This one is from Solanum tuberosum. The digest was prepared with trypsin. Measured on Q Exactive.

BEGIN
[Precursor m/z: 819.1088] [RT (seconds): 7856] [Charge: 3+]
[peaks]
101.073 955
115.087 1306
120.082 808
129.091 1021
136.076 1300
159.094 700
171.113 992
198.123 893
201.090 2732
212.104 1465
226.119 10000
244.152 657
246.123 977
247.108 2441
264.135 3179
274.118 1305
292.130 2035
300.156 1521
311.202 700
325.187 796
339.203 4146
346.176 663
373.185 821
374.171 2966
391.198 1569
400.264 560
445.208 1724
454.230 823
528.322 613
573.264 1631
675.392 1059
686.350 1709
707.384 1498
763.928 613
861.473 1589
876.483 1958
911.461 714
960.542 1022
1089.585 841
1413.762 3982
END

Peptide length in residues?
A total of 20 residues.

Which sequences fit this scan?
QYVAEIPQIPNLEVWFQRPK (confident)

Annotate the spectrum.
101.073 a1
120.082 imm(F)
136.076 imm(Y)
159.094 imm(W)
171.113 internal VA
198.123 internal PQ-CO
212.104 internal PN
226.119 internal PQ
264.135 a2
274.118 b2-H2O
292.130 b2
300.156 internal VAE
325.187 internal IPN
339.203 internal IPQ
373.185 b3-H2O
374.171 b3-NH3
391.198 b3
400.264 y3
445.208 b4-NH3
454.230 internal PNLE
528.322 y4
573.264 b5-H2O
675.392 y5
686.350 b6-H2O
707.384 y11²⁺
763.928 y12²⁺
861.473 y6
876.483 y14²⁺
911.461 b8-H2O
960.542 y7
1089.585 y8
1413.762 y11

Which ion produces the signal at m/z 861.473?
m/z 861.473 is identified as y6, representing the last 6 residues (WFQRPK), charge 1+.

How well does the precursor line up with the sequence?
Calc. m/z 819.1093, error -0.6 ppm.